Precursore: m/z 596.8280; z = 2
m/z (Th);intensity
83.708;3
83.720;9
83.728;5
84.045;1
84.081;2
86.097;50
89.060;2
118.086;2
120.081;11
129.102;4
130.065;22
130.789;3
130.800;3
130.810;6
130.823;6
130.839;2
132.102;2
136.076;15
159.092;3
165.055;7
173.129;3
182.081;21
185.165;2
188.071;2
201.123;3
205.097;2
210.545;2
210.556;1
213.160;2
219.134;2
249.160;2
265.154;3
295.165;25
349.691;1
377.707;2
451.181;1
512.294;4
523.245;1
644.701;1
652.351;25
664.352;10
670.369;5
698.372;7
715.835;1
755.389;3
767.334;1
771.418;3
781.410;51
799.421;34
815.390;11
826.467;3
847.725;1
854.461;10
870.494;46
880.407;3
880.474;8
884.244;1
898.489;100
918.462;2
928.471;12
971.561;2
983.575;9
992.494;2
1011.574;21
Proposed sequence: RQINWTVLY 99%
Formula: C56H85N15O14 | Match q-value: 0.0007 | Species: Homo sapiens
Peak identities: y1+ (182.08), y2+ (295.17), b4+ (512.29), b5+ (698.37), b5++ (349.69), b6+ (799.42), b7+ (898.49), b8+ (1011.57), b6-H2O+ (781.41), b7-H2O+ (880.47), a7+ (870.49), a8+ (983.58), internal TV-CO (173.13), internal VL-CO (185.17), internal TV (201.12), internal VL (213.16), imm(Q-NH3) (84.05), imm(L/I) (86.10), imm(Y) (136.08), imm(W) (159.09)

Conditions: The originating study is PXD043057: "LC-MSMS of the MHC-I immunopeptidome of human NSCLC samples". The sample material stems from Homo sapiens. Experimental condition: material: lung tumor tissue; clinical group: non-small cell lung carcinoma; extract: MHC class I immunoprecipitation (W6/32), eluted peptides. Take into account that no protease digestion was applied to these peptides. The peptides were measured on orbitrap.